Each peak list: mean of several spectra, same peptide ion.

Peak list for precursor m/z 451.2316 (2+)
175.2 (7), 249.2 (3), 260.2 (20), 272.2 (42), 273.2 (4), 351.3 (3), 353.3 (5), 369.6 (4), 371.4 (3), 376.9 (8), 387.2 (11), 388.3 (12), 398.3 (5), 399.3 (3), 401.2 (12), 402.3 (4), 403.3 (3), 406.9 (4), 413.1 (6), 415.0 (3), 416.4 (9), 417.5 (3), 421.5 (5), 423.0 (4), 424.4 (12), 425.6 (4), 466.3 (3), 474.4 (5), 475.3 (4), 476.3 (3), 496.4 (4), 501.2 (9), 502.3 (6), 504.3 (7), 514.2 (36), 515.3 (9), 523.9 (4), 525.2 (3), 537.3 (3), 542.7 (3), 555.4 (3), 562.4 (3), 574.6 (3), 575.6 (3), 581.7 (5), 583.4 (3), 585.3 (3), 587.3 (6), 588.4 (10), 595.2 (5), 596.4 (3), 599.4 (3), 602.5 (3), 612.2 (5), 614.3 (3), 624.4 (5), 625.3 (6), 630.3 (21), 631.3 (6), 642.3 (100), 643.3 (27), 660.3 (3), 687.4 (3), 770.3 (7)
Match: MQQLEPR
Confidence: 0.99
Alternatives: none in contention
Modified residues: none
Monoisotopic mass: 900.4487 Da
Explained intensity: 61%
Backbone bonds with an ion: 5 of 6
Protein: Inner membrane protein YccS (yccS, P75870)
Residues: 671-677
Species: Escherichia coli
Stretches of unproven order: M1-Q2
Annotated peaks: y1 (175.2); b2 (260.2); y2 (272.2); y6-18(2+) (376.9); b3 (388.3); y3 (401.2); y3 M+1 (402.3); b4 (501.2); y4 (514.2); y4 M+1 (515.3); b5-18 (612.2); y5-18 (624.4); y5-17 (625.3); b5 (630.3); b5 M+1 (631.3); y5 (642.3); y5 M+1 (643.3)

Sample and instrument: Source species: Escherichia coli. Fragment ions were generated by CID. MS2 resolution: low (0.5 m/z tolerance).